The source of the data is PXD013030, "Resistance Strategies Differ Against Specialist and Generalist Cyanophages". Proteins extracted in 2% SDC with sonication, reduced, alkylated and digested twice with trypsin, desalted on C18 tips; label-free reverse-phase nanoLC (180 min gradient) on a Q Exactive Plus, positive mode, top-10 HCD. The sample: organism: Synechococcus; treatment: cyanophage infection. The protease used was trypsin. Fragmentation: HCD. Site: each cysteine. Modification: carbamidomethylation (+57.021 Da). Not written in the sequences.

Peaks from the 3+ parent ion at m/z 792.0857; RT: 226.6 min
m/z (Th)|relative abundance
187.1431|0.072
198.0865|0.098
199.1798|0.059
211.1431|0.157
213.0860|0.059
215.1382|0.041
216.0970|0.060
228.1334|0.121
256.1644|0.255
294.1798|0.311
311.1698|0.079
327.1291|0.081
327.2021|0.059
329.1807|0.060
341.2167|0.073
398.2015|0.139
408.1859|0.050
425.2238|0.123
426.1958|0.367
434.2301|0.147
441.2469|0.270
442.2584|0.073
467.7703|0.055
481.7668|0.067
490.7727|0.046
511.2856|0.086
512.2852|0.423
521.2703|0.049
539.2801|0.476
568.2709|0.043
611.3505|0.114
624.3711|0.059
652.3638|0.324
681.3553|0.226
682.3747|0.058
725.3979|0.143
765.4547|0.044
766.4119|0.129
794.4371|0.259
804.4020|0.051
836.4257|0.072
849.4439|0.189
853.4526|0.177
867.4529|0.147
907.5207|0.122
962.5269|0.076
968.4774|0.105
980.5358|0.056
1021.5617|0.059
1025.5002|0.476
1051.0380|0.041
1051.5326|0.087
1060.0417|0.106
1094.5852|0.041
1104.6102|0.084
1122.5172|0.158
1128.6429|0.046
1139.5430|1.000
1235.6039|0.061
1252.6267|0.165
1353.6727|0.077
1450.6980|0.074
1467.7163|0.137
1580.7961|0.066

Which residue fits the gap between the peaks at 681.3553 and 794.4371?
The residue matching the gap of 113.0818 is leucine or isoleucine (L/I), residue mass 113.0841.

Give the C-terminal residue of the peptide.
K, that is, lysine.

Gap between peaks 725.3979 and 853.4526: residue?
With a residue mass of 128.0586, glutamine (Q) matches the gap of 128.0547.

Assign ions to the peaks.
- 294.1798: y2 +FK
- 441.2469: y3 +F
- 512.2852: y4 +A
- 611.3505: y5 +V
- 725.3979: y6 +N
- 853.4526: y7 +Q
- 968.4774: y8 +D
- 1025.5002: y9 +G
- 1139.5430: y10 +N
- 1252.6267: y11 +L
- 1353.6727: y12 +T
- 1467.7163: y13 +N
- 1580.7961: y14 +I
- 1060.0417: y20++
- 256.1644: b3 +AAL
- 681.3553: b8
- 794.4371: b9 +I
- 907.5207: b10 +I
- 1021.5617: b11 +N
- 836.4257: y7-NH3
- 1122.5172: y10-NH3
- 1235.6039: y11-NH3
- 1450.6980: y13-NH3
- 1051.0380: y20-H2O++
- 1051.5326: y20-NH3++
- 187.1431: internal-TL-CO
- 198.0865: internal-NT-H2O
- 211.1431: internal-LP
- 213.0860: internal-PD
- 215.1382: internal-TL
- 216.0970: internal-NT
- 228.1334: internal-IN
- 311.1698: internal-INT-H2O
- 327.1291: internal-PDGG
- 327.2021: internal-GGVI
- 329.1807: internal-INT
- 341.2167: internal-IIN
- 426.1958: internal-PDGGV
- 539.2801: internal-PDGGVI

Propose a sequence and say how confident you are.
AALPDGGVIINTLNGDQNVAFFK 0.99